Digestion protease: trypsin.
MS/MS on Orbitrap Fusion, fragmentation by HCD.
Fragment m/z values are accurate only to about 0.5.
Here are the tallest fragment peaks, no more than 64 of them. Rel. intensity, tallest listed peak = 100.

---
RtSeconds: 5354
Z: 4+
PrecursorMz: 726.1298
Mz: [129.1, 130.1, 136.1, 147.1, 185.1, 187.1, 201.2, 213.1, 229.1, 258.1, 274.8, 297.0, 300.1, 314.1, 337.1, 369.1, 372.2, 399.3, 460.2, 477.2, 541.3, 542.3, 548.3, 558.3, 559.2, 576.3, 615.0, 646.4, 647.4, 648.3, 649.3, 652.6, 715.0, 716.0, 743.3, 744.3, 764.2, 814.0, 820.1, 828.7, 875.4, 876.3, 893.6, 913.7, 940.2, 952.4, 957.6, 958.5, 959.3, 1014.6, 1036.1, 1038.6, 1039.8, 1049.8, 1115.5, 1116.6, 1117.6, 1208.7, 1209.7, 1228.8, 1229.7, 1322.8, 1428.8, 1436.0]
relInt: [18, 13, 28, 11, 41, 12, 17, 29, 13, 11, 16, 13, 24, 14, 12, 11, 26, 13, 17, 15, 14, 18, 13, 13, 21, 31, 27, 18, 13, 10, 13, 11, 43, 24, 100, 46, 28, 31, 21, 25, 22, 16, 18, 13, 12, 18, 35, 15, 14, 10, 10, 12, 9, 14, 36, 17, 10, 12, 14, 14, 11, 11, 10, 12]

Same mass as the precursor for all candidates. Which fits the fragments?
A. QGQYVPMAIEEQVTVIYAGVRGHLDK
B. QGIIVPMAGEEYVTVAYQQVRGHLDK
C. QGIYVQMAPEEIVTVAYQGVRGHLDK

Answer: A
b and y ions that find a matching peak: 19 for A, 4 for B and 7 for C.

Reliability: 0.99
Identified fragments: 147.1 is y1 | 952.4 is y9 | 1115.5 is y10 | 1228.8 is y11 | 1428.8 is y13 | 715.0 is y13++ | 957.6 is y17++ | 1049.8 is y19++ | 314.1 is b3 | 576.3 is b5 | 875.4 is b8 | 1039.8 is b19++ | 129.1 is y1-H2O | 297.0 is b3-NH3 | 460.2 is b4-NH3 | 558.3 is b5-H2O or y10++ | 559.2 is b5-NH3 or b10++ | 828.7 is y15++ or b15-H2O++ | 136.1 is Y immonium | 1116.6 is y10 isotope | 1229.7 is y11 isotope